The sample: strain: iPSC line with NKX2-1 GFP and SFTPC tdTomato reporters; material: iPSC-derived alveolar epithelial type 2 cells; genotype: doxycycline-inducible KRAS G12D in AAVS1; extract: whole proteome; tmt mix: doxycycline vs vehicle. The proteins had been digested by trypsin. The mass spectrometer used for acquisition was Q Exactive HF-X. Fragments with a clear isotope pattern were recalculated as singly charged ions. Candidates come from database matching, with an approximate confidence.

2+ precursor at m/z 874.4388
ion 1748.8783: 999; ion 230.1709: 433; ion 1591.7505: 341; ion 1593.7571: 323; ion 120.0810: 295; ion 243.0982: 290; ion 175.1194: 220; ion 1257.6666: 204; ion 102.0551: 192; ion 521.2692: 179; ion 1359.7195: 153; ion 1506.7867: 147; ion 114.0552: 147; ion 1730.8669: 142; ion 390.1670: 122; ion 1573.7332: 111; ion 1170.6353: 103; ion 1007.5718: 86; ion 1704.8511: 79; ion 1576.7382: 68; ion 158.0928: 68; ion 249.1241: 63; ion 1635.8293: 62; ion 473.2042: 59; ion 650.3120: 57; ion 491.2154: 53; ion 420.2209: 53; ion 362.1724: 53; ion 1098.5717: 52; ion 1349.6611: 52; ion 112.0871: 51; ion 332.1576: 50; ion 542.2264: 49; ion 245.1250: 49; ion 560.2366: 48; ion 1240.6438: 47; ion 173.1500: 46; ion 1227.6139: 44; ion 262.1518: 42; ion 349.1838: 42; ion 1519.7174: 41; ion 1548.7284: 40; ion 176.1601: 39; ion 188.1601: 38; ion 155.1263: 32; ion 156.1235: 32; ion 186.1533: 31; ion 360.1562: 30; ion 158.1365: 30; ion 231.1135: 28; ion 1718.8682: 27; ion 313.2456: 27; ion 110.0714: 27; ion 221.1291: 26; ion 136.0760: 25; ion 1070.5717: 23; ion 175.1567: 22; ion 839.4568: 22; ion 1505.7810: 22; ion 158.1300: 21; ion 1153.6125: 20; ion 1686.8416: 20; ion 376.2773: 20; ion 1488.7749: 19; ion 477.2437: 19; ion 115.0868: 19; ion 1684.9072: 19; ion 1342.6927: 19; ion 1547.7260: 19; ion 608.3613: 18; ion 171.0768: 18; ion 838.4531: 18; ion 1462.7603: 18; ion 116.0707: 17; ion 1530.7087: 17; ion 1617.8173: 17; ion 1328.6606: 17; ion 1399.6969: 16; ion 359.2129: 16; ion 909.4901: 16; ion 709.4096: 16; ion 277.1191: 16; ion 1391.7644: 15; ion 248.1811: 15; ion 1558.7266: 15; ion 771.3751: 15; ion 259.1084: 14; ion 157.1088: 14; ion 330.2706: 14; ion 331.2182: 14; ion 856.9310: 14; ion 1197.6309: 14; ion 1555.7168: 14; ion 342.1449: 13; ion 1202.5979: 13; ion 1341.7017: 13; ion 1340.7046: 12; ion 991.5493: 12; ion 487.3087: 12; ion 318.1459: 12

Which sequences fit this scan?
[Acetyl]-AEFTSYK[TMT6plex]ETASSR (very strong, 99%)

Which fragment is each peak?
mz,ion
230.1709,whole tag
120.0810,imm(F)
243.0982,b2
175.1194,y1
1257.6666,y9
102.0551,imm(E)
521.2692,y5
114.0552,b1
390.1670,b3
1170.6353,y8
1007.5718,y7
158.0928,y1-NH3
473.2042,b4-H2O
650.3120,y6
491.2154,b4
420.2209,y4
362.1724,a3
1098.5717,b7
112.0871,imm(R-NH3)
332.1576,y3-NH3
245.1250,y2-NH3
560.2366,b5-H2O
1240.6438,y9-NH3
1227.6139,b8
262.1518,y2
349.1838,y3
136.0760,imm(Y)
1070.5717,a7
1505.7810,y11
1153.6125,y8-NH3
608.3613,internal-SYK[TMT6plex]
1328.6606,b9
1399.6969,b10
709.4096,internal-TSYK[TMT6plex]
157.1088,y1-H2O
1341.7017,y10-H2O isotope
1340.7046,y10-H2O

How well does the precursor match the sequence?
The m/z should be 874.4386 in theory, so the error is +0.2 ppm.

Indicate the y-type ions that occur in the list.
y1, y2, y3, y4, y5, y6, y7, y8, y9 and y11.

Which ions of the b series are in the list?
b1, b2, b3, b4, b7, b8, b9 and b10.